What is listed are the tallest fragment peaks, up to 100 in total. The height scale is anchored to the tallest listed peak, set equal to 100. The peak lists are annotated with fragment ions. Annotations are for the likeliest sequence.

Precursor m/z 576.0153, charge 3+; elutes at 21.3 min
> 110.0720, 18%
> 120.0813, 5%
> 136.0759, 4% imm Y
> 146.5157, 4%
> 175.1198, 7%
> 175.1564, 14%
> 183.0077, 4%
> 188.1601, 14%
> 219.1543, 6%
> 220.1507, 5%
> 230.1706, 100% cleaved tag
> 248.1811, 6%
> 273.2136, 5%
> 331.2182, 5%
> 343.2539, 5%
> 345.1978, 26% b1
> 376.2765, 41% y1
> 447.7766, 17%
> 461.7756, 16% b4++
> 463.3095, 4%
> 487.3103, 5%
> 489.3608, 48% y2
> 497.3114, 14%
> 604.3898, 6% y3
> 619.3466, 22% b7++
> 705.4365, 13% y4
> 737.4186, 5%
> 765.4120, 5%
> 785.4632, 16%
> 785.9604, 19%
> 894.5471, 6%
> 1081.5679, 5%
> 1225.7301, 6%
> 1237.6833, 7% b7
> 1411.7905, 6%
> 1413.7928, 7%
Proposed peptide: [TMT6plex]-DK[TMT6plex]GYVTDIK[TMT6plex], probability 99%
Modifications: a TMT 6/10/11-plex tag on the N-terminus, a TMT 6/10/11-plex tag on K2 and a TMT 6/10/11-plex tag on K9 | Theoretical neutral mass: 1725.0281 Da | Mass error: -2.3 ppm | Explained intensity: 57% | Bonds covered: 6 of 8 | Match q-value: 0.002 | From protein: Cathepsin L.1 isoform X1 (ctsl.1, A0A8M2B577) | Residues: 126-134 | Organism: Danio rerio | Neutral mass: 1725.024 Da | Order not fixed by the main ion series: K2-Y4

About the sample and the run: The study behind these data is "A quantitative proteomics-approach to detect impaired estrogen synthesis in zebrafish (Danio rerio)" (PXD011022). Material from Danio rerio was analysed. Sample details: material: testis; time: 21 days exposure. The protease used was trypsin. Acquisition instrument: Q Exactive.